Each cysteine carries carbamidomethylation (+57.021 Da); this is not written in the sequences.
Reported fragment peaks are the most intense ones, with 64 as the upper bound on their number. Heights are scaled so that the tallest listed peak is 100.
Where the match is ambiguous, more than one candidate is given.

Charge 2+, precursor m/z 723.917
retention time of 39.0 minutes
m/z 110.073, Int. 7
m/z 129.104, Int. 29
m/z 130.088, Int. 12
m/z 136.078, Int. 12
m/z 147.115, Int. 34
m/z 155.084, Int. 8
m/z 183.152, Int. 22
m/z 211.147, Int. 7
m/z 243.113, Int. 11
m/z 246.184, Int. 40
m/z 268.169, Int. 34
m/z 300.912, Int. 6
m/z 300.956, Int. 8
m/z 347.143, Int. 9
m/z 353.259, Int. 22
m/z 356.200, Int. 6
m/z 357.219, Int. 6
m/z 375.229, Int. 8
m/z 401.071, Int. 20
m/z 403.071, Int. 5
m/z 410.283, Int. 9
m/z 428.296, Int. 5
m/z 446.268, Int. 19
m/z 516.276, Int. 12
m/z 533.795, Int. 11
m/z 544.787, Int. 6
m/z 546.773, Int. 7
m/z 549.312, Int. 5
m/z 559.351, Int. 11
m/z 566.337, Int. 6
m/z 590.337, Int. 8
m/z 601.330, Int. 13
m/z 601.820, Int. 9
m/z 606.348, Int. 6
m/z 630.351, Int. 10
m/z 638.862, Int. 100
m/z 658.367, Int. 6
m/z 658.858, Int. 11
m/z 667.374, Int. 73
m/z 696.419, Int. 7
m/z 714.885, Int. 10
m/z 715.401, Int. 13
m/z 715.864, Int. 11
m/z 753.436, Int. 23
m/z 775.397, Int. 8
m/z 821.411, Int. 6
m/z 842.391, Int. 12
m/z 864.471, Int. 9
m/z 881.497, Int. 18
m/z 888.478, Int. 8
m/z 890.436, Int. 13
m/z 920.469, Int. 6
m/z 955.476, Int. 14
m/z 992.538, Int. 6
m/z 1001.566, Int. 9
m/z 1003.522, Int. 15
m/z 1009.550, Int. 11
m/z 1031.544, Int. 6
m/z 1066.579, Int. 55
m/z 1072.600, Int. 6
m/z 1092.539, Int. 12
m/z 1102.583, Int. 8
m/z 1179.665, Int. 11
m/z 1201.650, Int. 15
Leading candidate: IGPLGQQGHLAEVK (moderate); else IGPLGQQGHIAEVK (very low)
Precursor neutral mass: 1445.819 Da
Ions assigned (best match): 110.073 is imm. H, 129.104 is y1-H2O, 130.088 is y1-NH3, 147.115 is y1, 155.084 is int GP, 183.152 is int PL-CO, 211.147 is int PL, 246.184 is y2, 268.169 is b3, 357.219 is y3-H2O, 375.229 is y3, 446.268 is y4, 533.795 is y10^2+, 549.312 is b6-NH3, 559.351 is y5, 566.337 is b6, 590.337 is y11^2+, 601.330 is b12^2+, 630.351 is y12-NH3^2+, 638.862 is y12^2+, 658.367 is y13-H2O^2+, 658.858 is y13-NH3^2+, 667.374 is y13^2+, 696.419 is y6, 715.401 is precursor-NH3^2+, 753.436 is y7, 864.471 is y8-NH3, 881.497 is y8, 888.478 is b9, 992.538 is y9-NH3, 1001.566 is b10, 1009.550 is y9, 1066.579 is y10, 1072.600 is b11, 1179.665 is y11, 1201.650 is b12
Likely co-fragmented peptide: AQM[+15.9949]VIDTSDVTPR [z=2] - 347.143 is b3, 890.436 is y8, 1003.522 is y9, 1102.583 is y10

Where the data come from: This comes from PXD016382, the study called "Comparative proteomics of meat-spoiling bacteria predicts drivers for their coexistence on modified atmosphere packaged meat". Cells lysed in 8 M urea by bead beating, reduced (DTT), alkylated (chloroacetamide), trypsin digested, desalted; nanoLC C18 50 min gradient on Q Exactive HF-X, DDA, HCD, positive mode, label-free quantification. For digestion, trypsin was used. Instrument: Q Exactive HF-X; fragmentation: HCD.